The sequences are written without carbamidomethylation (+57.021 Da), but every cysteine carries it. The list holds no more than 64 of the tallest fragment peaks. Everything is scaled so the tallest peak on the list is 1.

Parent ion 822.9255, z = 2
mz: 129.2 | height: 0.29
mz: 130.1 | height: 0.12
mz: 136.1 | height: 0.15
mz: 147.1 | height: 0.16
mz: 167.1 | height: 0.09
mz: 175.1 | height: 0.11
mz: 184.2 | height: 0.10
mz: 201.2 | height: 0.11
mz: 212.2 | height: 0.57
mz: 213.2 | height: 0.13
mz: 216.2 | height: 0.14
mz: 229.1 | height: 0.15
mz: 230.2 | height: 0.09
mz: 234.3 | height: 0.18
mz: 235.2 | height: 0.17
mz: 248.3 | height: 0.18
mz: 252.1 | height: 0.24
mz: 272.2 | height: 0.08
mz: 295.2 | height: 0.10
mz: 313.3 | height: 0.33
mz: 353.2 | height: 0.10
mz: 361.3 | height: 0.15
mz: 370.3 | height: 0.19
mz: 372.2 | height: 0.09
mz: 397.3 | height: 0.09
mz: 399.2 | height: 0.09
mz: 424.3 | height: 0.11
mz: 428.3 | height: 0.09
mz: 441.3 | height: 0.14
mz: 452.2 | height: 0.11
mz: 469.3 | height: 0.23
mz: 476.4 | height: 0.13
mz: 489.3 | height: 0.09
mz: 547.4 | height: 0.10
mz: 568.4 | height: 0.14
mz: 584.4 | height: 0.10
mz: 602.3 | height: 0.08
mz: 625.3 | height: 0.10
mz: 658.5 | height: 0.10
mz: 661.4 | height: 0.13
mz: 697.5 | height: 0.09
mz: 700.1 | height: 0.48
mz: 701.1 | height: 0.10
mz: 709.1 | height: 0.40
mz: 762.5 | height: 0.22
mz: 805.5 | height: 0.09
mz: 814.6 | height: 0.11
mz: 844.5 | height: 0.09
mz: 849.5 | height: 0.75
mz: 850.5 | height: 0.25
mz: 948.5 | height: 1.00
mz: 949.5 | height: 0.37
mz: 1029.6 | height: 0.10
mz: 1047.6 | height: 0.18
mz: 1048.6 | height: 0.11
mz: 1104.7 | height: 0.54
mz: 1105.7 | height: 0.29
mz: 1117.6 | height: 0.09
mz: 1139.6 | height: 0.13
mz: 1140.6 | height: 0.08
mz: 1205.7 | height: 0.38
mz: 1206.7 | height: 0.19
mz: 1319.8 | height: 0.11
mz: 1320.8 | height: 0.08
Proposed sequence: IDPNTGVVSTNADLTK
Conf.: high
Chemical formula: C69H117N19O27 | Theoretical neutral mass: 1643.8366 Da | Cleavages seen: 14 of 15 | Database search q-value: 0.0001 | Protein: Uncharacterized protein (A0A913X7I8) | Residues: 2398-2413 | Taxon: Exaiptasia diaphana | Observed mass: 1643.836 Da
Ions assigned: 129.2 (y1-18), 147.1 (y1), 201.2 (a2), 229.1 (b2), 248.3 (y2), 361.3 (y3), 476.4 (y4), 547.4 (y5), 661.4 (y6), 697.5 (b7), 700.1 (y14-18^2+), 709.1 (y14^2+), 762.5 (y7), 849.5 (y8), 850.5 (y8 M+1), 948.5 (y9), 949.5 (y9 M+1), 1029.6 (y10-18), 1047.6 (y10), 1048.6 (y10 M+1), 1104.7 (y11), 1105.7 (y11 M+1), 1205.7 (y12), 1206.7 (y12 M+1), 1319.8 (y13), 1320.8 (y13 M+1)

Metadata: Sample species: Exaiptasia diaphana. The study asks how the identity of the dinoflagellate symbiont (native Breviolum minutum versus non-native Symbiodinium microadriaticum or Durusdinium trenchii) shapes the host proteome and metabolome response of the anemone Aiptasia to heat stress. Inoculated anemones were kept at control temperature or ramped to 32 °C, with 5 replicate jars per symbiont and temperature, and the host fraction was analysed. Sample conditions: material: host tissue fraction (symbionts removed). Protease: trypsin. The instrument was Orbitrap Fusion Lumos, and the fragmentation method was HCD. MS2 resolution: low (0.5 m/z tolerance).